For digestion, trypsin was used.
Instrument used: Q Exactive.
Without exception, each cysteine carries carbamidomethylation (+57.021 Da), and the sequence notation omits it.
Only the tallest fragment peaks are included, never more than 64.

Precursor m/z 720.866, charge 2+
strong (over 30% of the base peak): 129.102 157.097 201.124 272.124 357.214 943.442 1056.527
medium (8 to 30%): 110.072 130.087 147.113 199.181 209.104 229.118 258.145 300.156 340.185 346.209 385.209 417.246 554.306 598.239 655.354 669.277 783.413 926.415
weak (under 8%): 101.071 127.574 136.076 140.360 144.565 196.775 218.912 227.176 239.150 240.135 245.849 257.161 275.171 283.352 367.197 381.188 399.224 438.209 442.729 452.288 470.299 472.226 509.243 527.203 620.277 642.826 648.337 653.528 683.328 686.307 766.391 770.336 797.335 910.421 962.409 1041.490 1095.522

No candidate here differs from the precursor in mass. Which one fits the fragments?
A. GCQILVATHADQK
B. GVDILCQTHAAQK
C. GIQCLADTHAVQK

B (GVDILCQTHAAQK). Matched b and y ions: 2 for A, 15 for B and 2 for C.

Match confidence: high
Peak identities: 272.124 b3 | 129.102 a2 | 943.442 y8 | 157.097 b2 | 201.124 DI-CO internal | 1056.527 y9 | 357.214 a4 | 385.209 b4 | 147.113 y1 | 655.354 y6 | 229.118 DI internal | 417.246 y4 | 554.306 y5 | 346.209 y3 | 258.145 y2-NH3 | 110.072 immonium H | 130.087 y1-NH3 | 209.104 HA internal | 783.413 y7 | 926.415 y8-NH3 | 199.181 IL-CO internal | 1095.522 b10 | 275.171 y2 | 472.226 y8++ | 101.071 immonium Q | 527.203 CQTH internal | 381.188 THAA internal | 766.391 y7-NH3 | 642.826 y11++ | 257.161 y2-H2O | 438.209 QTHA internal | 227.176 IL internal | 367.197 b4-H2O